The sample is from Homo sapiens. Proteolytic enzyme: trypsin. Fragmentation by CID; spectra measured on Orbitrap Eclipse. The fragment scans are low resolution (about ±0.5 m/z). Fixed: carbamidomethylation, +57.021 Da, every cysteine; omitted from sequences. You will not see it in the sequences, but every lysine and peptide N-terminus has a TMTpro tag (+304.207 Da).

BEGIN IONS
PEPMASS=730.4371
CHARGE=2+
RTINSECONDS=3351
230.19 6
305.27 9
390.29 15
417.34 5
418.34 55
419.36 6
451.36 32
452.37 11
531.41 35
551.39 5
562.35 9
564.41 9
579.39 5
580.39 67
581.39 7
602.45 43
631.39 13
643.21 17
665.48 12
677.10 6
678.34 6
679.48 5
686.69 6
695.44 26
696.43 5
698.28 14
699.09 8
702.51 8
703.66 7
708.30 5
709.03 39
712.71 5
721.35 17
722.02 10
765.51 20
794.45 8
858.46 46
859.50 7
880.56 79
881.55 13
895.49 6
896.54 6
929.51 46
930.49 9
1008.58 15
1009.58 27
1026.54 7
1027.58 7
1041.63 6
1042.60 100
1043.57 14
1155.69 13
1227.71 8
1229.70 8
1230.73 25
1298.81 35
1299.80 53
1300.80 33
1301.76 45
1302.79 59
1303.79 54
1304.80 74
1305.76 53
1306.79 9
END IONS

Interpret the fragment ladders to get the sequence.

The neutral mass calculated from the precursor m/z 730.4371 and charge 2+ is 1458.860 Da.

The y series goes from the C-terminus, and its starting value is water plus a proton (19.018):
y1 451.36: +432.34 = K(+304.21)
y2 580.39: +129.03 = E
y3 695.44: +115.05 = D
y4 858.46: +163.02 = Y
y5 929.51: +71.05 = A
y6 1042.60: +113.09 = L/I
Mass difference, last y ion to MH+: 417.27 = L/I with the terminal +304.21

b series read N-terminus first; origin at a proton (1.007):
b1 418.34: +417.33 = L/I with the terminal +304.21
b2 531.41: +113.07 = L/I
b3 602.45: +71.04 = A
b4 765.51: +163.06 = Y
b5 880.56: +115.05 = D
b6 1009.58: +129.02 = E
The whole peptide (MH+ - H2O) lies 432.28 above the last b ion, matching K(+304.21)

The matching sequence is ILAYDEK, which has a calculated mass of 1458.858 Da. The ladders do not distinguish L from I.

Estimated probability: 99%
Assigned peaks:
| m/z | ion |
|---|---|
| 451.36 | y1 |
| 580.39 | y2 |
| 695.44 | y3 |
| 858.46 | y4 |
| 929.51 | y5 |
| 1042.60 | y6 |
| 418.34 | b1 |
| 531.41 | b2 |
| 602.45 | b3 |
| 765.51 | b4 |
| 880.56 | b5 |
| 1009.58 | b6 |
| 562.35 | y2-H2O |
| 678.34 | y3-NH3 |
| 390.29 | a1 |
| 721.35 | parent-H2O(2+) |
| 419.36 | b1 13C |
| 452.37 | y1 13C |
| 581.39 | y2 13C |
| 696.43 | y3 13C |
| 859.50 | y4 13C |
| 881.55 | b5 13C |
| 930.49 | y5 13C |
| 1043.57 | y6 13C |